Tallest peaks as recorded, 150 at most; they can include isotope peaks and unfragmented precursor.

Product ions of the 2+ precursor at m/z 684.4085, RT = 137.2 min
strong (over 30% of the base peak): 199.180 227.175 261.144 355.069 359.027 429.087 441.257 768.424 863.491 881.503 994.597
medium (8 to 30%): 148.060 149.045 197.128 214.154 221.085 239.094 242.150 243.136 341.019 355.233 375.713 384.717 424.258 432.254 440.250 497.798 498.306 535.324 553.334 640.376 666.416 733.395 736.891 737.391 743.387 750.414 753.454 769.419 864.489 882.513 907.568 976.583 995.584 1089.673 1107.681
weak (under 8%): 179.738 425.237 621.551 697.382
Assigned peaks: 148.060 is y(1) | 261.144 is y(2) | 242.150 is b(2) | 355.233 is b(3) | 697.382 is b(7) | 768.424 is b(8) | 881.503 is b(9) | 994.597 is b(10) | 1107.681 is b(11) | 243.136 is y(2)-H2O | 995.584 is y(10)-H2O | 424.258 is b(4)-H2O | 425.237 is b(4)-NH3 | 750.414 is b(8)-H2O | 863.491 is b(9)-H2O | 976.583 is b(10)-H2O | 1089.673 is b(11)-H2O | 214.154 is a(2) | 199.180 is int LL-CO | 227.175 is int LL | 440.250 is int PGTAL | 553.334 is int PGTALI | 864.489 is b(9)-H2O isotope | 882.513 is b(9) isotope
Best hit: QLLSPGTALILLE
Estimated confidence: confident, 99%
Modified residues: none
Elemental formula: C63H110N14O19
Explained intensity: 60%
Residues whose order the peaks leave open: Q1-L2, S4-T7

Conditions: Sample origin: Cricetulus griseus. Recorded for this sample: strain: CHO-K1 (monoclonal antibody producing); material: cells; medium: SFM-II; treatment: 37 °C (no shift). Digestion: trypsin. Peptides were fragmented with HCD and the spectra were recorded on Orbitrap Eclipse.